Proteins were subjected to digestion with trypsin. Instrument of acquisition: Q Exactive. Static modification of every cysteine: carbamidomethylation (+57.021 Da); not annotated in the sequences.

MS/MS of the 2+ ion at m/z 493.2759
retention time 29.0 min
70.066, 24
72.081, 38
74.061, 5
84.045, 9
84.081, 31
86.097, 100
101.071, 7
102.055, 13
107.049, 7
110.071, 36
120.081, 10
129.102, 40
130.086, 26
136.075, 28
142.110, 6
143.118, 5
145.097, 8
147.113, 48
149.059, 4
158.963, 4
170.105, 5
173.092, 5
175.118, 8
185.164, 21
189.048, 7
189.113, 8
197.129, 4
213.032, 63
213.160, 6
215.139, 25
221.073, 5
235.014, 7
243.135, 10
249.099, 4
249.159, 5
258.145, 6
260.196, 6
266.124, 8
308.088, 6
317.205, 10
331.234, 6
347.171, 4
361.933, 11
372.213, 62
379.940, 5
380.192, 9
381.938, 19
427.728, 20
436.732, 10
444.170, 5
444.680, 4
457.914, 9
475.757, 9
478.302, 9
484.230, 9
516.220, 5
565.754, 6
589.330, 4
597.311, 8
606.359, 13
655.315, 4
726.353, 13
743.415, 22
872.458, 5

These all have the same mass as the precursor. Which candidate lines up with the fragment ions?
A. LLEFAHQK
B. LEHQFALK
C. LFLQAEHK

B.

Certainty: high, 99%
Marked peaks: 84.045 [imm. E-H2O] | 84.081 [imm. K-NH3] | 86.097 [imm. L/I] | 101.071 [imm. Q] | 102.055 [imm. E] | 110.071 [imm. H] | 120.081 [imm. F] | 129.102 [y1-H2O] | 130.086 [y1-NH3] | 147.113 [y1] | 215.139 [a2] | 243.135 [b2] | 260.196 [y2] | 266.124 [internal HQ] | 331.234 [y3] | 347.171 [internal QFA] | 372.213 [y6++] | 380.192 [b3] | 427.728 [y7-H2O++] | 436.732 [y7++] | 478.302 [y4] | 484.230 [internal HQFA] | 589.330 [y5-NH3] | 606.359 [y5] | 655.315 [b5] | 726.353 [b6] | 743.415 [y6] | 872.458 [y7]